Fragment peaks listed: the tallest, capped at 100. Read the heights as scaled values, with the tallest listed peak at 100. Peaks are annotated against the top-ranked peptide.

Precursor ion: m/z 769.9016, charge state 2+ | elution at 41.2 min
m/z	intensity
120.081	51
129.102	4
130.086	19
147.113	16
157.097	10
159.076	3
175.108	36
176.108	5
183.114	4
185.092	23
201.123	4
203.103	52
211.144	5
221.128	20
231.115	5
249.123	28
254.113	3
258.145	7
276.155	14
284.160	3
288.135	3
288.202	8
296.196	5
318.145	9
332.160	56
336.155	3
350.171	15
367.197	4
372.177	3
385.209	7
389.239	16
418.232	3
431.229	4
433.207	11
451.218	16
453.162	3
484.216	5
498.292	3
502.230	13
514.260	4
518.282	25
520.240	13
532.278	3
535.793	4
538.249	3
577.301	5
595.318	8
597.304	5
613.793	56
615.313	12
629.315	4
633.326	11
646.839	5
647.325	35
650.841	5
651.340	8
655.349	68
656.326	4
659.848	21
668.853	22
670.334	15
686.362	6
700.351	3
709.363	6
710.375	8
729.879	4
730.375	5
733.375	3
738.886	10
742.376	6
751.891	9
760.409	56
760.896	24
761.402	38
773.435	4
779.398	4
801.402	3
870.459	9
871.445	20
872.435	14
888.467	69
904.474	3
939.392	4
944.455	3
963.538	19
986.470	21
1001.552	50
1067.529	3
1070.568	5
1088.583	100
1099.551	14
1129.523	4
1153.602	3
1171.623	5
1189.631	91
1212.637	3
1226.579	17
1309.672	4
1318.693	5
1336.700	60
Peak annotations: 147.11: y(1) | 276.16: y(2) | 389.24: y(3) | 518.28: y(4) | 647.33: y(5) | 760.41: y(6) | 888.47: y(7) | 1001.55: y(8) | 1088.58: y(9) | 1189.63: y(10) | 595.32: y(10)^2 | 1336.70: y(11) | 668.85: y(11)^2 | 203.10: b(2) | 350.17: b(3) | 451.22: b(4) | 538.25: b(5) | 651.34: b(6) | 779.40: b(7) | 129.10: y(1)-18 | 130.09: y(1)-17 | 258.15: y(2)-18 | 629.32: y(5)-18 | 870.46: y(7)-18 | 871.45: y(7)-17 | 1070.57: y(9)-18 | 535.79: y(9)-18^2 | 1171.62: y(10)-18 | 1318.69: y(11)-18 | 659.85: y(11)-18^2 | 710.38: y(12)-18^2 | 185.09: b(2)-18 | 332.16: b(3)-18 | 433.21: b(4)-18 | 520.24: b(5)-18 | 633.33: b(6)-18 | 175.11: a(2) | 760.90: p-18^2 | 183.11: int(SL-18) | 201.12: int(SL) | 221.13: int(TF-28) | 231.12: int(TF-18) | 249.12: int(TF) | 318.15: int(FTS-18) | 336.16: int(FTS) | 372.18: int(LEE) | 120.08: Imm-F | 761.40: p-18^2+i
Rank 1: TTFTSLQLEELEK
Match confidence: secure
Alternative assignments: none
Backbone bonds with an ion: 11 of 12
Residues the ladder does not order: none

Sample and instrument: Recorded for this sample: run type: standard. Acquired with HCD fragmentation. These are synthetic peptides, not a digest.